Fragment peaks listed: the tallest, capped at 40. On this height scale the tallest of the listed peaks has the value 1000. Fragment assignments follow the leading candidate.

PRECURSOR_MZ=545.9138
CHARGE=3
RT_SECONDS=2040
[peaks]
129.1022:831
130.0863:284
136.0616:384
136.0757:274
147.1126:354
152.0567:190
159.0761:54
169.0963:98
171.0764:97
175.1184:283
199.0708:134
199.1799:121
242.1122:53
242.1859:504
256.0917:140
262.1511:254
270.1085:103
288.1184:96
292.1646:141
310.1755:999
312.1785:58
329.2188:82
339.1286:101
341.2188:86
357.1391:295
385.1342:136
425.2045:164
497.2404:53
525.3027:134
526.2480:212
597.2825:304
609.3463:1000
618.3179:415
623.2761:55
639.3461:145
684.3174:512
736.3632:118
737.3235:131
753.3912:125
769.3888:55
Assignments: y1 +K 147.1126, y2 +Y 310.1755, y3 +D 425.2045, y4 +T 526.2480, y5 +A 597.2825, y6 +S 684.3174, b2 +KL 242.1859, b5 +S[+79.9663]VD 623.2761, b6 +N 737.3235, y1-H2O 129.1022, y1-NH3 130.0863, y2-H2O 292.1646, b5-H3PO4 525.3027, b6-H3PO4 639.3461, b7-H3PO4 753.3912, internal SA 159.0761, internal ATD-H2O 270.1085, internal ATD 288.1184, Y immonium 136.0757
Putative IDs:
1. KLS[+79.9663]VDNNTSATDYK (prob. 0.99)
Mods: phosphorylation on S3
Molecular formula: C65H107N18O29P
Theoretical neutral mass: 1634.7189 Da
Intensity explained: 57%
Backbone bonds with an ion: 9 of 13
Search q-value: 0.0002
Source protein: Supervillin (Svil, Q8K4L3)
Location: 855-868
Species: Mus musculus
Measured neutral mass: 1634.720 Da
Stretches of unproven order: K1-L2, S3-D5, N7-T8

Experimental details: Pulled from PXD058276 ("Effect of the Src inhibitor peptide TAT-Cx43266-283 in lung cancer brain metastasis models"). The specimen is from Mus musculus. Recorded for this sample: extract: phosphopeptides (titanium dioxide enrichment). The digestion used trypsin. The experiment used Q Exactive as its mass spectrometer.